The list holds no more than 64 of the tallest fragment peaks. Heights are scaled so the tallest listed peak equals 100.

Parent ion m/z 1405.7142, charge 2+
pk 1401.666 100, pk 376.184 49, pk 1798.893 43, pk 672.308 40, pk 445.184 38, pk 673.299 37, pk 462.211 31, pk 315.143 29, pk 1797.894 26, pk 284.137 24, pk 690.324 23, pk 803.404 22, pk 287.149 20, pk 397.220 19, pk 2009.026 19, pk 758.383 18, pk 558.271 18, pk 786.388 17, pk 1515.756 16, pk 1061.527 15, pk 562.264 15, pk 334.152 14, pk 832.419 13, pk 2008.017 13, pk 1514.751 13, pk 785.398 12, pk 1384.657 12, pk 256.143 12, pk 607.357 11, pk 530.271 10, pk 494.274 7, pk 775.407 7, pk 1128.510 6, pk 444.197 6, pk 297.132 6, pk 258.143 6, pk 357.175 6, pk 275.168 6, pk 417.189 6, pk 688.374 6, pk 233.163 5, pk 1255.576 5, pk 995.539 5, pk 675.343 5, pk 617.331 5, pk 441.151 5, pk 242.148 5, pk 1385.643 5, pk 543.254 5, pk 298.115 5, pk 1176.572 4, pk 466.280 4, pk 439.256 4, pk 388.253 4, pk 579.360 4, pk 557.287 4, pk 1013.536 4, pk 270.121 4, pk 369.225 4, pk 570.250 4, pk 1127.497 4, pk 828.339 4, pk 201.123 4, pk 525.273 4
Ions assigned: 242.15 IQ internal | 256.14 PW-CO internal | 258.14 y2-NH3 | 275.17 y2 | 284.14 PW internal | 287.15 a2 | 297.13 b2-H2O | 298.12 b2-NH3 | 315.14 b2 | 334.15 WF internal | 376.18 FLD internal | 388.25 y3 | 397.22 LPW internal | 439.26 LDLP internal | 444.20 b3-H2O | 445.18 b3-NH3 | 462.21 b3 | 494.27 PLPW internal | 557.29 b4-H2O | 558.27 b4-NH3 | 562.26 WFLD internal | 570.25 PGADTQ internal | 607.36 PLPWL internal | 672.31 b5-H2O | 673.30 b5-NH3 | 688.37 y5 | 690.32 b5 | 758.38 y6-NH3 | 775.41 y6 | 785.40 b6-H2O | 786.39 b6-NH3 | 803.40 b6 | 832.42 y7 | 995.54 b8-H2O | 1013.54 b8 | 1061.53 y9 | 1176.57 y10 | 1384.66 y13-NH3 | 1401.67 y13 | 1514.75 y14 | 1515.76 y14 13C | 1797.89 y16 | 1798.89 y16 13C | 2008.02 y18 | 2009.03 y18 13C
Potential peptides:
1. QWFLDLPLPWLPGADTQGSNWIQK (0.99)
Theoretical neutral mass: 2809.4228 Da
Error: -3.2 ppm
Bond coverage: 14 of 23
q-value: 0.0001
Order not fixed by the main ion series: Q1-W2, L4-D5, P7-L8, P9-W10, P12-A14, T16-Q17, N20-W21, Q23-K24

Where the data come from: Organisms in this study: Aedes aegypti and Dengue virus. The study looks for Aedes aegypti salivary gland proteins that bind dengue virus particles. Sucrose-purified DENV2 virions were incubated with or without salivary gland extract, re-purified on a sucrose gradient and analysed by LC-MS/MS in three biological replicates. Candidate binders were then tested by RNAi in cells and mosquitoes. Digested with trypsin.